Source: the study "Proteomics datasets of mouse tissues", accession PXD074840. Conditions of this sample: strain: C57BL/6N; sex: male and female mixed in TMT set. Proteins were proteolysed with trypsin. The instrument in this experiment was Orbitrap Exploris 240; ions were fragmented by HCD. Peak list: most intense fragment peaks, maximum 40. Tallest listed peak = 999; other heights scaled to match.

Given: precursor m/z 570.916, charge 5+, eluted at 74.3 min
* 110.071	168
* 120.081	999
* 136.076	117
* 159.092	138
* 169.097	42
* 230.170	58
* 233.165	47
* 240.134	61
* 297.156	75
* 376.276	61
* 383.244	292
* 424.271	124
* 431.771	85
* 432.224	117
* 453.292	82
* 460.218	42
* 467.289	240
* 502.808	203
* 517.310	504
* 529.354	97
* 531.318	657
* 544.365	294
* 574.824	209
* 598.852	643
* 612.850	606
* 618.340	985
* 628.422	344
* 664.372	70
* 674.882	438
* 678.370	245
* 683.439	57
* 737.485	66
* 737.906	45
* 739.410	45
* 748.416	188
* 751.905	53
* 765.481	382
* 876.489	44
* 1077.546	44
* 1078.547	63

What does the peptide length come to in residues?
21 residues in total.

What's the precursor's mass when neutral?
2849.544 Da, the result of (m/z minus 1.00728) times 5.

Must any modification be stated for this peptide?
Yes (a TMT 6/10/11-plex tag on the N-terminus and a TMT 6/10/11-plex tag on K21).

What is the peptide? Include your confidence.
1. [+229.1629]-SIVVHPAAGYMFLSDWFRPAK[+229.1629]: 99%

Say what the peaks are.
imm. H = 110.071, imm. F = 120.081, imm. Y = 136.076, imm. W = 159.092, internal-PA = 169.097, intact tag = 230.170, internal-PAA = 240.134, internal-PAAG = 297.156, y1 = 376.276, b5^2 = 383.244, y5^2 = 424.271, b6^2 = 431.771, internal-PAAGY = 460.218, b7^2 = 467.289, b8^2 = 502.808, y6^2 = 517.310, b3 = 529.354, b9^2 = 531.318, y3 = 544.365, y7^2 = 574.824, b10^2 = 612.850, y8^2 = 618.340, b4 = 628.422, y9^2 = 674.882, b11^2 = 678.370, y4-17 = 683.439, a5 = 737.485, y10-18^2 = 739.410, y10^2 = 748.416, b12^2 = 751.905, b5 = 765.481